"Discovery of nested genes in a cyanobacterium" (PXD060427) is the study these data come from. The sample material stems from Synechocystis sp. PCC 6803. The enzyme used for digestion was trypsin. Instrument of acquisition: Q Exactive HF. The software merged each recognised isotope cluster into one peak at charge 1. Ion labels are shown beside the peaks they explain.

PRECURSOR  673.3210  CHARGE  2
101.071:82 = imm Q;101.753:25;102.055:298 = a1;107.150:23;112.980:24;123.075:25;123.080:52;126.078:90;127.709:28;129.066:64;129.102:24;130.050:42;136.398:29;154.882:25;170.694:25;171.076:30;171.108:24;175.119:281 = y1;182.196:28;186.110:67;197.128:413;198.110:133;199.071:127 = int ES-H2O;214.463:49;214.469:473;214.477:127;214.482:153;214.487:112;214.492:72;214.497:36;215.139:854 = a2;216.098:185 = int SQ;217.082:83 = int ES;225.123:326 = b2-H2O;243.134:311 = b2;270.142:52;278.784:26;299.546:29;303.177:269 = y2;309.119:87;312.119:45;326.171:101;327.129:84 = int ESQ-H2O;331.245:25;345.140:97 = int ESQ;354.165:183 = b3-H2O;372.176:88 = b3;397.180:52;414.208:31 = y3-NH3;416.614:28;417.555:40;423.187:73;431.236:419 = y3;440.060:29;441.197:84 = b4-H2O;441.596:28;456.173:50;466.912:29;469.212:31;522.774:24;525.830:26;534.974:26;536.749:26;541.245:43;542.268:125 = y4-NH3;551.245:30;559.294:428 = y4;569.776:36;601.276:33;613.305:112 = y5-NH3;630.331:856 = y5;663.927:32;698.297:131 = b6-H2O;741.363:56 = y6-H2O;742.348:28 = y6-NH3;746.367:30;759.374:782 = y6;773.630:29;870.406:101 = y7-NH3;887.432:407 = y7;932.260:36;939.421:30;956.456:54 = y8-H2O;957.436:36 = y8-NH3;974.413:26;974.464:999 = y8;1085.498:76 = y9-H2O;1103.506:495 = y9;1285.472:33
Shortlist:
1. ELESQEAQQQR	secure
Explained intensity: 72%
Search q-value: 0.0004
Protein: Flotillin family inner membrane protein sll1021 (sll1021, P72929)
Residues: 324-334
Observed mass: 1344.627 Da